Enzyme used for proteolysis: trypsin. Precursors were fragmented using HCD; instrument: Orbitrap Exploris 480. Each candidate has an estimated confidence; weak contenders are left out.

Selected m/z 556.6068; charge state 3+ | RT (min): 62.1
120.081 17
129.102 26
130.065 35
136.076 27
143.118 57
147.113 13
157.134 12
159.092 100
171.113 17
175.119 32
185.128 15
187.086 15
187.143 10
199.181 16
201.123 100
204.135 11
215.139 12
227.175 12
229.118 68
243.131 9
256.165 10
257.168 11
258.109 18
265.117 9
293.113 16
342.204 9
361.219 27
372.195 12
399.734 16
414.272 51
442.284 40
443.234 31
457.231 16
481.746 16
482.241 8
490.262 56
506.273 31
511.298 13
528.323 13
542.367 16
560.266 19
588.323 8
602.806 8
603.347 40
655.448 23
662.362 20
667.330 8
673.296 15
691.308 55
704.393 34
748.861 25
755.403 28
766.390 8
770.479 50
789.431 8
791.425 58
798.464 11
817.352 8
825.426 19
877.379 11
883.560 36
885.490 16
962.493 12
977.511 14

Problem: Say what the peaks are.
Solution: 175.12: y1, 361.22: y3, 490.26: y4, 603.35: y5, 704.39: y6, 791.43: y7, 977.51: y8, 560.27: b6, 691.31: b7, 877.38: b8, 673.30: b7-H2O, 159.09: imm W

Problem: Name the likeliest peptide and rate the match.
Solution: KGEGTSMWSTLESVR - 99%

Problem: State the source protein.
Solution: Phosphate acyltransferase (plsX, A1B363), residues 95 to 109.

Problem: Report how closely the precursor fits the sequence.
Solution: The error is +0.1 ppm relative to the theoretical m/z of 556.6068.

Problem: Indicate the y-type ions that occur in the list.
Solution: y1, y3, y4, y5, y6, y7 and y8.

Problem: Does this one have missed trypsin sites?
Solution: Yes, 1: after K1.